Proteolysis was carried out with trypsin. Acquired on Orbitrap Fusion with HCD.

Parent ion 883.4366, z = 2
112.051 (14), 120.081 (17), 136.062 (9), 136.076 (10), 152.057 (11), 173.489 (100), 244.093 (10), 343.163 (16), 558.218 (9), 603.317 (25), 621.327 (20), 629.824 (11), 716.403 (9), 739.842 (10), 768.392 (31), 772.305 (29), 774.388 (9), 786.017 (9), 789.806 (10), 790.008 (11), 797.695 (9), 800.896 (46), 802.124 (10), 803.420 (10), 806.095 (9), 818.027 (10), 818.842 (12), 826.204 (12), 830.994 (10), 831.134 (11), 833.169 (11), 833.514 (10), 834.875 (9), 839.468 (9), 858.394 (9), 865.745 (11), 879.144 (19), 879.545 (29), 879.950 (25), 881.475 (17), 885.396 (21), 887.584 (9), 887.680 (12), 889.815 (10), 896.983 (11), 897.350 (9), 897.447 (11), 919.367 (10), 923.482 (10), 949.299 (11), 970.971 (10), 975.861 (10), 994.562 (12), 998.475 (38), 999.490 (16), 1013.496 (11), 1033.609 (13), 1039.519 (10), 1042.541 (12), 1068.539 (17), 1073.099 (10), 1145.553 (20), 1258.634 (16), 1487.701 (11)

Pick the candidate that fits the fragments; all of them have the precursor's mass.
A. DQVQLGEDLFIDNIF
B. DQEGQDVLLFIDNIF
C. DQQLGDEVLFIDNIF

Choose B, DQEGQDVLLFIDNIF. Ion types: b and y; matched: 10 for A, 12 for B and 9 for C.

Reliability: 0.99
Explained peaks: 621.33 is y5, 768.39 is y6, 881.48 is y7, 994.56 is y8, 244.09 is b2, 558.22 is b5, 772.31 is b7, 885.40 is b8, 998.48 is b9, 1145.55 is b10, 1258.63 is b11, 1487.70 is b13, 603.32 is y5-H2O, 343.16 is int. QDV, 120.08 is immonium F